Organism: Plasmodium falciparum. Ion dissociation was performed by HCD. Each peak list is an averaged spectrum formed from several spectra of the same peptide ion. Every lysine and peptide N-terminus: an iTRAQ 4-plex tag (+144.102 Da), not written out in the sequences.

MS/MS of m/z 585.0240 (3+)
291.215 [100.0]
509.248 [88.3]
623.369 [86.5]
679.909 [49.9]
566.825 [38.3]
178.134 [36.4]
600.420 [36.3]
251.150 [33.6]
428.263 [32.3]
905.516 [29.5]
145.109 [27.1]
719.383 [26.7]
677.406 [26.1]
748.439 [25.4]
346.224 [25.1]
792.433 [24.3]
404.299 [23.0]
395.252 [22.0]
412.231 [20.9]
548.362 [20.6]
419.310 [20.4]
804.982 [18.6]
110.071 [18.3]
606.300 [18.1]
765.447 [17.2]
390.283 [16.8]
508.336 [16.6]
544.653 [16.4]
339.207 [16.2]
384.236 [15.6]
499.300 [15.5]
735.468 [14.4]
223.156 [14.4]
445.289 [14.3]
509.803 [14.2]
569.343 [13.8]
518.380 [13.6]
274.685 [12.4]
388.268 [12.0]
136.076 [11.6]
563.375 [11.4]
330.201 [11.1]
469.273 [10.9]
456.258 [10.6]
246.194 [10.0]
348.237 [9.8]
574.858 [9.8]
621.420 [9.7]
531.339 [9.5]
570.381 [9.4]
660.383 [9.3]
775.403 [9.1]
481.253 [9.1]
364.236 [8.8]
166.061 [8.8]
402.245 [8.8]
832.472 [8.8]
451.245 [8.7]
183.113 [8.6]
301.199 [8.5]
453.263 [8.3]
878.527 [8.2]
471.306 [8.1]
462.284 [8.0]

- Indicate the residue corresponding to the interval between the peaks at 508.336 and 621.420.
  The match is leucine or isoleucine (L/I): gap 113.084, residue mass 113.084.

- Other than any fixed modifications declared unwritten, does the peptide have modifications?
  No reportable modification.

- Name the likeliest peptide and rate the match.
  #1 LHILNILDETRK | near certain

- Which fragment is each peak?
  291.215: y1+ | 548.362: y3+ | 274.685: y3++ | 677.406: y4+ | 339.207: y4++ | 792.433: y5+ | 905.516: y6+ | 453.263: y6++ | 509.803: y7++ | 566.825: y8++ | 623.369: y9++ | 679.909: y10++ | 748.439: y11++ | 499.300: y11+++ | 395.252: b2+ | 508.336: b3+ | 621.420: b4+ | 735.468: b5+ | 531.339: y3-NH3+ | 660.383: y4-NH3+ | 330.201: y4-H2O++ | 775.403: y5-NH3+ | 223.156: internal-HI-CO | 251.150: internal-HI | 364.236: internal-HIL | 110.071: H immonium | 145.109: cleaved tag